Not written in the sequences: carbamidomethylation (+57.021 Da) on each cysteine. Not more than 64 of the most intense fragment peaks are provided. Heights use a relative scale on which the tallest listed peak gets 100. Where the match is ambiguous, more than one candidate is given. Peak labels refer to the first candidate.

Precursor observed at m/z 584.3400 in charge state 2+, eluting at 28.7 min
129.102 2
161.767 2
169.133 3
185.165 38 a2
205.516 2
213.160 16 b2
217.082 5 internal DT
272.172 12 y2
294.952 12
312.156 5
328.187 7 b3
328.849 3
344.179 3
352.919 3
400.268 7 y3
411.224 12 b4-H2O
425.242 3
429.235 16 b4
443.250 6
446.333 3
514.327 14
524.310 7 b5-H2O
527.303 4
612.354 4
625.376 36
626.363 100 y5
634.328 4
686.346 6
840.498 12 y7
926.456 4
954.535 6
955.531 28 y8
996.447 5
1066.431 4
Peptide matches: {"LVDTLPQ(+0.98)KPR": "firm"}
Modifications: deamidation on Q7 | Monoisotopic mass: 1166.6659 Da | Intensity explained: 66% | Source protein: Uteroglobin (SCGB1A1, P11684) | Residues whose order the peaks leave open: L1-V2, P6-Q7, P9-R10

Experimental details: Source species: Homo sapiens. The sample was digested using trypsin. Fragmentation mode: HCD.